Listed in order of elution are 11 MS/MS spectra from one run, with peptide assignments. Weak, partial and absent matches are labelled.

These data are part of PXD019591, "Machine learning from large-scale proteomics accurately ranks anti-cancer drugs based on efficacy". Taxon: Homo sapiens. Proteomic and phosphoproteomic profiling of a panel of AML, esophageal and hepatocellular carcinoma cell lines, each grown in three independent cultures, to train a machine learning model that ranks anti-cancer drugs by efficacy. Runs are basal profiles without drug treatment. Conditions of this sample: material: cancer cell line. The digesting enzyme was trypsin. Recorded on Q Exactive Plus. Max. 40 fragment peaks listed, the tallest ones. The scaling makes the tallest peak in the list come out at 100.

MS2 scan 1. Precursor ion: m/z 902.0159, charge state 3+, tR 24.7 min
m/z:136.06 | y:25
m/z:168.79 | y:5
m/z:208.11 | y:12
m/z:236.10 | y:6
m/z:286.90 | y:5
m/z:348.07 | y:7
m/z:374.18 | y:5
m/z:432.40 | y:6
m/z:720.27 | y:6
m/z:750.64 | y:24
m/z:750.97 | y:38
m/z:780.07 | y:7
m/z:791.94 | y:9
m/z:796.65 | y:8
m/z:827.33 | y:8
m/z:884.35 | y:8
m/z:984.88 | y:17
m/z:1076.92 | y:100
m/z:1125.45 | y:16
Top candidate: LSSS[Phospho]PPSGSGGGGGASSSSHC[Carbamidomethyl]SGESQC[Carbamidomethyl]R - 0.35; alternatively LS[Phospho]SSPPSGSGGGGGASSSSHC[Carbamidomethyl]SGESQC[Carbamidomethyl]R - 0.15; alternatively LSS[Phospho]SPPSGSGGGGGASSSSHC[Carbamidomethyl]SGESQC[Carbamidomethyl]R - 0.10
Observed mass: 2703.026 Da
Peak assignments for the first candidate:
* 827.33 = y16++
* 884.35 = y18++
* 984.88 = b22++
* 1076.92 = y23++
* 1125.45 = y24++

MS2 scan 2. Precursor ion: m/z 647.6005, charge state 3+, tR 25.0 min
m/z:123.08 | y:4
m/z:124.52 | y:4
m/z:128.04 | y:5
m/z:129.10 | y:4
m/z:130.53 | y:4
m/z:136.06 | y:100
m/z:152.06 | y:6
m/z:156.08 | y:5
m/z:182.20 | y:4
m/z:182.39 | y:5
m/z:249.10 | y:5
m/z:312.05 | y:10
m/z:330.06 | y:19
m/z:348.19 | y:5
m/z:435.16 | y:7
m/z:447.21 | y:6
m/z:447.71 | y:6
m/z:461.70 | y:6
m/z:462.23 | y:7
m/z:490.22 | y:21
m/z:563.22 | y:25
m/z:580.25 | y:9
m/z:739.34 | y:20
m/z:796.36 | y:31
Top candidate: QHGEQLGGGGS[Phospho]GGGGYNNSK - 0.90
Calculated mass: 1939.7810 Da | Taxon: Homo sapiens | Observed mass: 1939.780 Da
Peak assignments:
* 129.10 = y1-H2O
* 249.10 = b2-NH3
* 348.19 = y3
* 435.16 = b4-NH3
* 461.70 = y10-H3PO4++
* 462.23 = y4
* 490.22 = y11-H3PO4++
* 563.22 = b5-NH3
* 580.25 = b5
* 739.34 = y7
* 796.36 = y8

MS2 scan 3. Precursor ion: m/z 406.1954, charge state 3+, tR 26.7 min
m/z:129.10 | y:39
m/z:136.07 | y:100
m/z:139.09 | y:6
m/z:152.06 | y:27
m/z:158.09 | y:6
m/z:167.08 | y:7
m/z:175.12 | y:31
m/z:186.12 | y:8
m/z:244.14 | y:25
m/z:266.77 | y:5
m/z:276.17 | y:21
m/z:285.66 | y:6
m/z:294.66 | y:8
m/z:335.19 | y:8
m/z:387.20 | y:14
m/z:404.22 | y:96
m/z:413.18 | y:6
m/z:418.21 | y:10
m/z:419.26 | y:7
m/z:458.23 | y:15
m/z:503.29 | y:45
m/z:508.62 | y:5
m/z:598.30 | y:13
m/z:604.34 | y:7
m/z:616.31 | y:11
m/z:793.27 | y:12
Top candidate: GKYS[Phospho]PTVQTR - 0.99
Calculated mass: 1215.5649 Da | Taxon: Homo sapiens | Observed mass: 1215.564 Da
Peak assignments:
* 158.09 = y1-NH3
* 175.12 = y1
* 186.12 = b2
* 276.17 = y2
* 387.20 = y3-NH3
* 404.22 = y3
* 418.21 = b4-H3PO4
* 503.29 = y4
* 604.34 = y5
* 616.31 = b6-H3PO4

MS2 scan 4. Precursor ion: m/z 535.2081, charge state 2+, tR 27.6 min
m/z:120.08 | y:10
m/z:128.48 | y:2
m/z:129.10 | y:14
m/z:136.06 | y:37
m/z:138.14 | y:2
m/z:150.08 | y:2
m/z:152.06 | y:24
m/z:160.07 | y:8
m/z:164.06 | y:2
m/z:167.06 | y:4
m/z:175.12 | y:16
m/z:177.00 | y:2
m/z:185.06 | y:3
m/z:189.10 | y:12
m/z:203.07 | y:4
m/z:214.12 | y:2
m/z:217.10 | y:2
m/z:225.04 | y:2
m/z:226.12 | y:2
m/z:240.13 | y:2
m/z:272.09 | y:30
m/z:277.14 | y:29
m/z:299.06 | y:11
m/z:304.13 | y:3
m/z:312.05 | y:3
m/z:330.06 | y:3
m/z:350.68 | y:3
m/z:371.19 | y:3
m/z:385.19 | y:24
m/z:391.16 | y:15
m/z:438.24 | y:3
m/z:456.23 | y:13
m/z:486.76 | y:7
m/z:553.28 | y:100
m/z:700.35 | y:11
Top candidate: SDS[Phospho]FPGSHR - 0.98
Calculated mass: 1068.4026 Da | Taxon: Homo sapiens | Observed mass: 1068.402 Da
Peak assignments:
* 120.08 = imm(F)
* 175.12 = y1
* 185.06 = b2-H2O
* 203.07 = b2
* 272.09 = b3-H3PO4
* 277.14 = y5++
* 350.68 = y6++
* 385.19 = y7-H3PO4++
* 456.23 = y4
* 553.28 = y5
* 700.35 = y6

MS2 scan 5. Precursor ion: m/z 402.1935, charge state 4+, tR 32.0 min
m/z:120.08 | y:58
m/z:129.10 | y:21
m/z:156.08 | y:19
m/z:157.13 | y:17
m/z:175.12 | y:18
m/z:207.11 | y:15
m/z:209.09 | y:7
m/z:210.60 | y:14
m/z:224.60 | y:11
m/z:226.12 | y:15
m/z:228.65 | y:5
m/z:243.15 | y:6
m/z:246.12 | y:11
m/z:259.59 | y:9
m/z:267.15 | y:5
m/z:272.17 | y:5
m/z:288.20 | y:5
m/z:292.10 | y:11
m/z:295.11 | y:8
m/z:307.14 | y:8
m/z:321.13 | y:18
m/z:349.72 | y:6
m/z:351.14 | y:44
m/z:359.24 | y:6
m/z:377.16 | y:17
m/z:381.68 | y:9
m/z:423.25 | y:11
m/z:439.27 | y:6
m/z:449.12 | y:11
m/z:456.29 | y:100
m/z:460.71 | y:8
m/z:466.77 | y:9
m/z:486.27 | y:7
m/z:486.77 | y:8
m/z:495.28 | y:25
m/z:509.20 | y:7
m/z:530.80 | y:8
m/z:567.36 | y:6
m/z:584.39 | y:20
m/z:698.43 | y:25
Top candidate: S[Phospho]HSGPAGSFNKPAIR - 0.55; alternatively SHS[Phospho]GPAGSFNKPAIR - 0.40
Taxon: Homo sapiens | Observed mass: 1604.745 Da
Peak assignments for the first candidate:
* 120.08 = imm(F)
* 175.12 = y1
* 224.60 = b5-H3PO4++
* 226.12 = GPA internal
* 228.65 = y4++
* 243.15 = NK internal
* 288.20 = y2
* 349.72 = y6++
* 351.14 = b4-H3PO4
* 359.24 = y3
* 423.25 = y7++
* 439.27 = y4-NH3
* 449.12 = b4
* 456.29 = y4
* 466.77 = y8++
* 486.27 = y9-H2O++
* 495.28 = y9++
* 530.80 = y10++
* 567.36 = y5-NH3
* 584.39 = y5
* 698.43 = y6

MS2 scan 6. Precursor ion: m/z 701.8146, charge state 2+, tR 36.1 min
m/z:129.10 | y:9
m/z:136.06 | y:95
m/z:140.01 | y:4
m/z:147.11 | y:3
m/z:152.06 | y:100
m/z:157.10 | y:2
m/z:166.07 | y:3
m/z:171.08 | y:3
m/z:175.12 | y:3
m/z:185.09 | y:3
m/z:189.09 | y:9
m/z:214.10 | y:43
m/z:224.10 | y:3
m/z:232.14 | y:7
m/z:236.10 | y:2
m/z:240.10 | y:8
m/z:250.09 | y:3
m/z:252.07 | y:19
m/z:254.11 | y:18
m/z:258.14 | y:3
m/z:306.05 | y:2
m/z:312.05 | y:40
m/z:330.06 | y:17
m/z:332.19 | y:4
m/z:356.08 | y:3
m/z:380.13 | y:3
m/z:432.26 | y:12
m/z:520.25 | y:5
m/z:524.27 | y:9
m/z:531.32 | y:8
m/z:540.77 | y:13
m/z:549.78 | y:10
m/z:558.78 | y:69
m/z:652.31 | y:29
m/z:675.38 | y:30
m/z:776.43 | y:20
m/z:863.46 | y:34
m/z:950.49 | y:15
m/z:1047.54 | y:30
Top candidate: TSS[Phospho]PSSTGSVSLGR - 0.99
Calculated mass: 1401.6137 Da | Taxon: Homo sapiens | Observed mass: 1401.615 Da
Peak assignments:
* 171.08 = b2-H2O
* 175.12 = y1
* 189.09 = b2
* 232.14 = y2
* 258.14 = SLG internal
* 356.08 = b3
* 432.26 = y4
* 524.27 = y11++
* 531.32 = y5
* 558.78 = y12-H3PO4++
* 675.38 = y7
* 776.43 = y8
* 863.46 = y9
* 950.49 = y10
* 1047.54 = y11

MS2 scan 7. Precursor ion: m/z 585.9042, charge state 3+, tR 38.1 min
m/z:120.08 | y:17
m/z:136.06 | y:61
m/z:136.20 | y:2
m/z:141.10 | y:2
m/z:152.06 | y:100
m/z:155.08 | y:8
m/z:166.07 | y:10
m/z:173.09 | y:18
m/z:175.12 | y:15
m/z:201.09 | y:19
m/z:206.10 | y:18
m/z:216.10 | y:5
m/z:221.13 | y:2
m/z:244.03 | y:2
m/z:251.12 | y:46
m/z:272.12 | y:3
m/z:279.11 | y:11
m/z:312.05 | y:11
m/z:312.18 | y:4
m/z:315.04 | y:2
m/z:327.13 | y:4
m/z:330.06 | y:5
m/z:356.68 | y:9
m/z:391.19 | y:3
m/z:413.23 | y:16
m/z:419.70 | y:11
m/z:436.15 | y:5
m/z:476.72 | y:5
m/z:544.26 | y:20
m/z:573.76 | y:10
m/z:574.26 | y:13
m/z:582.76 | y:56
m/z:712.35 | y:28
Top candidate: MFTNPDNGS[Phospho]PAMTHR - 0.99
Calculated mass: 1754.6906 Da | Taxon: Homo sapiens | Observed mass: 1754.691 Da
Peak assignments:
* 120.08 = imm(F)
* 175.12 = y1
* 216.10 = TN internal
* 251.12 = a2
* 279.11 = b2
* 312.18 = y2
* 327.13 = NPD internal
* 356.68 = y6++
* 391.19 = y7-H3PO4++
* 413.23 = y3
* 419.70 = y8-H3PO4++
* 476.72 = y9-H3PO4++
* 544.26 = y4
* 582.76 = y11-H3PO4++
* 712.35 = y6

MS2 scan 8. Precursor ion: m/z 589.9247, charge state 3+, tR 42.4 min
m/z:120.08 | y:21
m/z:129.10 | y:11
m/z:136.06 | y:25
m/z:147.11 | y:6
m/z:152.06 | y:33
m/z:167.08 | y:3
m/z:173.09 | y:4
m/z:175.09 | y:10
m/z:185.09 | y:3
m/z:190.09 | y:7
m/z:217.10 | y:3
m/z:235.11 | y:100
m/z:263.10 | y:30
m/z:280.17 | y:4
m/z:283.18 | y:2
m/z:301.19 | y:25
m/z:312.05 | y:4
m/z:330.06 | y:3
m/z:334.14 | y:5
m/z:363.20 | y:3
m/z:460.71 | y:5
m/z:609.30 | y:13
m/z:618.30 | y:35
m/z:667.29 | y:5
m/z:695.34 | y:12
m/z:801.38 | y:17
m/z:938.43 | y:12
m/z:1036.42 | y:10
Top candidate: DFATPSLHTSDQS[Phospho]PGK - 0.70; alternatively DFATPSLHTS[Phospho]DQSPGK - 0.10; alternatively DFATPSLHT[Phospho]SDQSPGK - 0.05
Taxon: Homo sapiens | Observed mass: 1766.752 Da
Peak assignments for the first candidate:
* 120.08 = imm(F)
* 129.10 = y1-H2O
* 147.11 = y1
* 167.08 = PS-H2O internal
* 173.09 = AT internal
* 185.09 = PS internal
* 235.11 = a2
* 263.10 = b2
* 283.18 = y3-H2O
* 301.19 = y3
* 334.14 = b3
* 618.30 = y12-H3PO4++
* 667.29 = y12++
* 801.38 = y8-H3PO4
* 938.43 = y9-H3PO4
* 1036.42 = y9

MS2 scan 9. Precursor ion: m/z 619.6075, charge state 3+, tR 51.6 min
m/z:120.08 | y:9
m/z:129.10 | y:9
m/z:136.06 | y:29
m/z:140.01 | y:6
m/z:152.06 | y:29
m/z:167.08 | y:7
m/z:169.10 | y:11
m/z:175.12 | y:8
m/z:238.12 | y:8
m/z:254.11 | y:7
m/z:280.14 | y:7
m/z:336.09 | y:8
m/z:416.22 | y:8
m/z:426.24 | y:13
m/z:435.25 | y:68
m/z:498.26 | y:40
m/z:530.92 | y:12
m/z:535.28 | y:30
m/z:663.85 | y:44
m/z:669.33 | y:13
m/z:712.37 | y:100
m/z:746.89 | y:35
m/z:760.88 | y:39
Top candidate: APS[Phospho]PSGLMS[Phospho]PSRLPGSR - 0.85; alternatively APS[Phospho]PSGLMSPS[Phospho]RLPGSR - 0.10
Calculated mass: 1855.8053 Da | Taxon: Homo sapiens | Observed mass: 1855.801 Da
Peak assignments for the first candidate:
* 169.10 = b2
* 175.12 = y1
* 238.12 = b3-H3PO4
* 336.09 = b3
* 416.22 = y4
* 426.24 = y8-H2O++
* 435.25 = y8++
* 535.28 = y10-H3PO4++
* 663.85 = y13-H3PO4++
* 669.33 = y12++
* 712.37 = y14-H3PO4++

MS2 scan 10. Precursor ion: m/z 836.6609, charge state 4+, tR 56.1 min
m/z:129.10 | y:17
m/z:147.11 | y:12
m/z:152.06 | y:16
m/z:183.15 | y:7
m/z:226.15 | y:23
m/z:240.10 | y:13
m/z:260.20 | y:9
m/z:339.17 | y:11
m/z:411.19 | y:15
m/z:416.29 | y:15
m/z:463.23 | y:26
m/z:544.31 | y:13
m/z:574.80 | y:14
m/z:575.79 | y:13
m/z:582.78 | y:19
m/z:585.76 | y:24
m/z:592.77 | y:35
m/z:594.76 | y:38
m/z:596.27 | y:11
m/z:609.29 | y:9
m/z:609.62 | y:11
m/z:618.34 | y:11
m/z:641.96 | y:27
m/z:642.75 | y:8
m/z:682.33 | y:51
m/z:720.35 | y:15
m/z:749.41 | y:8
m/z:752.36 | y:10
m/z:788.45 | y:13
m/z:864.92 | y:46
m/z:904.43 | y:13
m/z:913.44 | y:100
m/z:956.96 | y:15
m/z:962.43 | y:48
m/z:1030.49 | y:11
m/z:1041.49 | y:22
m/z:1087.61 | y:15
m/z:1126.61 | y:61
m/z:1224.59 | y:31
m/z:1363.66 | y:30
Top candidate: LPKPPTDPLGAVFSPPQAS[Phospho]PPQPSHGLQSC[Carbamidomethyl]R - 0.90
Calculated mass: 3342.6220 Da | Taxon: Homo sapiens | Observed mass: 3342.614 Da
Peak assignments:
* 183.15 = a2
* 226.15 = PK internal
* 411.19 = PPTD internal
* 544.31 = b11++
* 609.62 = y16+++
* 641.96 = y17+++
* 682.33 = y12++
* 720.35 = y6
* 749.41 = b7
* 752.36 = y14-H3PO4++
* 864.92 = y16-H3PO4++
* 913.44 = y17-H3PO4++
* 956.96 = y18-H3PO4++
* 962.43 = y17++
* 1030.49 = y19-H3PO4++
* 1041.49 = y9
* 1087.61 = b11
* 1363.66 = y12

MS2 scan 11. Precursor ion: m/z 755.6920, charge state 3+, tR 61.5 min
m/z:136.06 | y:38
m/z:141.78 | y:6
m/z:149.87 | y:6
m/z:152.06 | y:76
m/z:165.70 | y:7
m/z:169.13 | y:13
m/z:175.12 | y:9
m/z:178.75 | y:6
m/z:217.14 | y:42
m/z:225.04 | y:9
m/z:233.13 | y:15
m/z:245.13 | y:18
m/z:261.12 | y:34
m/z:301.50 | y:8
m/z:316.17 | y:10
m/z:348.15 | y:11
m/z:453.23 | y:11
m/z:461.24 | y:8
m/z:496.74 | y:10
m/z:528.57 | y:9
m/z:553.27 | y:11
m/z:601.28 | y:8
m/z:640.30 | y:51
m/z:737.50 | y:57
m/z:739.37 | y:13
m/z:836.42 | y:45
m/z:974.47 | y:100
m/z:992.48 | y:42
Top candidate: MLAQSALSPYLSS[Phospho]PVSSYQR - 0.80; alternatively MLAQSALSPYLS[Phospho]SPVSSYQR - 0.05
Taxon: Homo sapiens | Observed mass: 2264.054 Da
Peak assignments for the first candidate:
* 175.12 = y1
* 217.14 = a2
* 245.13 = b2
* 316.17 = b3
* 348.15 = SPY internal
* 453.23 = y8-H3PO4++
* 461.24 = LSPY internal
* 496.74 = y9-H3PO4++
* 553.27 = y4
* 640.30 = y5
* 739.37 = y6
* 836.42 = y7
* 992.48 = y9-H3PO4